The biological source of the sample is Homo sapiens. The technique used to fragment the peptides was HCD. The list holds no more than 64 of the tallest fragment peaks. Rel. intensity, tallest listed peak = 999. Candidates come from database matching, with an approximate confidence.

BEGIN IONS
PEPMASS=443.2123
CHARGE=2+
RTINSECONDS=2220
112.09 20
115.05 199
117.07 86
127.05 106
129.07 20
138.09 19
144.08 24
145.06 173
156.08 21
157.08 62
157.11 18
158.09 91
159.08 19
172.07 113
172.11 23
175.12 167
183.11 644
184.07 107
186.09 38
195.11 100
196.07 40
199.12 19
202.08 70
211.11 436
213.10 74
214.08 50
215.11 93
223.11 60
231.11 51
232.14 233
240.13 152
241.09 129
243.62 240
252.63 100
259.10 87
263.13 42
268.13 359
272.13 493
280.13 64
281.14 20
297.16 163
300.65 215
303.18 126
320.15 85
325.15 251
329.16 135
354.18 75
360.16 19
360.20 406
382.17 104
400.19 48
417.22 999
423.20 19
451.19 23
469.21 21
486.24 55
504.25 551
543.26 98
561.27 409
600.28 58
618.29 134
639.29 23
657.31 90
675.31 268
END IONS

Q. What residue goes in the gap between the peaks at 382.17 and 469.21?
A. Between the peaks lies a gap of 87.04, matching serine (S), for which the residue mass is 87.03.

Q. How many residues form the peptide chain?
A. 11 amino acid residues.

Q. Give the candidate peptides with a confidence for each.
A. [Gln->pyro-Glu]-QVGGGSGGAGR (confidence 99%)

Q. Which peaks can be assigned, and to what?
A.
112.09: immonium R-NH3
115.05: GG internal
117.07: GS-CO internal
127.05: GS-H2O internal
129.07: GA internal
145.06: GS internal
157.11: y1-H2O
158.09: y1-NH3
172.07: GGG internal
175.12: y1
183.11: a2
184.07: GGS-H2O internal
186.09: GGA internal
202.08: GGS internal
211.11: b2
215.11: y2-NH3
232.14: y2
240.13: a3
243.62: y6-H2O^2
252.63: y6^2
259.10: GGGS internal
268.13: b3
272.13: y7-H2O^2
281.14: y7^2
297.16: a4
300.65: y8-H2O^2
303.18: y3
325.15: b4
329.16: y9-H2O^2
354.18: a5
360.20: y4
382.17: b5
400.19: y5-NH3
417.22: y5
451.19: b6-H2O
469.21: b6
486.24: y6-H2O
504.25: y6
543.26: y7-H2O
561.27: y7
600.28: y8-H2O
618.29: y8
657.31: y9-H2O
675.31: y9

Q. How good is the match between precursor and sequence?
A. The theoretical value, m/z 443.2123, yields a relative error of 0.0 ppm.

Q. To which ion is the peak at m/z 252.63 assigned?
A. The peak at m/z 252.63 is assigned to y6^2, which represents the last 6 residues (SGGAGR), charge 2+.

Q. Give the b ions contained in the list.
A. b2, b3, b4, b5 and b6.

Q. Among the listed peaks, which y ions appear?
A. y1, y2, y3, y4, y5, y6, y7, y8 and y9.